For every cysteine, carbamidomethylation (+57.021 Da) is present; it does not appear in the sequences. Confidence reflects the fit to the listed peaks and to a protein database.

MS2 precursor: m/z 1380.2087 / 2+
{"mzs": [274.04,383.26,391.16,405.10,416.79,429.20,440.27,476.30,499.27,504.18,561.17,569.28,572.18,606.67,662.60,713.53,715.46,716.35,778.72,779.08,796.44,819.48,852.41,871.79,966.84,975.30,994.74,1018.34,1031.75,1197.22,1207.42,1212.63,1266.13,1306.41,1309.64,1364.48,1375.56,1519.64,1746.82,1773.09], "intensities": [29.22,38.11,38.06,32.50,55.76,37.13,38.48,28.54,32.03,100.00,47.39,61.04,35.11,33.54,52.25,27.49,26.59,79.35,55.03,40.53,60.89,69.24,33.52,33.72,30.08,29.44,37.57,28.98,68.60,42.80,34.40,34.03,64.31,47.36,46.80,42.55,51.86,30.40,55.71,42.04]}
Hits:
1. SGM[+15.9949]IVGLGTGSTTAYMIQFLGELLQR	0.60
Peaks accounted for: 274.04 = b3-H2O, 405.10 = b4, 476.30 = a5, 504.18 = b5, 561.17 = b6, 713.53 = b8-H2O, 715.46 = y6, 975.30 = y8

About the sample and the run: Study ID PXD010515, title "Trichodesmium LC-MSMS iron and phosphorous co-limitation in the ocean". Sample: Trichodesmium erythraeum IMS101. Recorded for this sample: strain: IMS101. Protease: trypsin. Spectra were acquired on Orbitrap Fusion. MS2 resolution: low (0.5 m/z tolerance).